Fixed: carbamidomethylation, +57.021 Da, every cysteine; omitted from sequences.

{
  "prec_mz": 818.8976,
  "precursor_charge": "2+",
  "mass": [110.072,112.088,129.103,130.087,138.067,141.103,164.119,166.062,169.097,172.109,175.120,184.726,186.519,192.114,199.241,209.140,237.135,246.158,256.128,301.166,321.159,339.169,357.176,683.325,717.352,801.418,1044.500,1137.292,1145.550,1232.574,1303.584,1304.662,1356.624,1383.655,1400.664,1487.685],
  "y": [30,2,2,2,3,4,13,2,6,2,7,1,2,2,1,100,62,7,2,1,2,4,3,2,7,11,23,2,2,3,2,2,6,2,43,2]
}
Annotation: y1 +R at 175.120 | y2 +A at 246.158 | y7 at 717.352 | y10 +PET at 1044.500 | y11 +T at 1145.550 | y12 +S at 1232.574 | y14 +PA at 1400.664 | b2 +HV at 237.135 | y14-NH3 at 1383.655 | a2 at 209.140 | internal PA-CO at 141.103 | internal PA at 169.097 | internal PAS at 256.128 | internal PAST at 357.176 | H immonium at 110.072 | R-NH3 immonium at 112.088
Interpretation: HVPASTPETPSTGEAR
How sure: fairly confident, 90%
Competing matches: n/a
Mods: none; Theoretical neutral mass: 1635.7853 Da; Error: -2.8 ppm; Bond coverage: 7 of 15; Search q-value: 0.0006; Source protein: Large ribosomal subunit protein bL9m (mrpl50, Q7S054); Position in protein: 205-220; Residues the ladder does not order: H1-V2, P3-A4, P7-T9, P10-E14

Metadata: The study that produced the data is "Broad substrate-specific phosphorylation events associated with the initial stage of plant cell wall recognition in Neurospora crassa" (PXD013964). The sample derives from Neurospora crassa. Recorded for this sample: strain: FGSC 2489; genotype: wild type; medium: Vogel's salts, pre-grown on 2% sucrose; treatment: cellobiose; dose: 0.5%; time: 2 minute. Proteolysis was carried out with trypsin. Spectra from Q Exactive.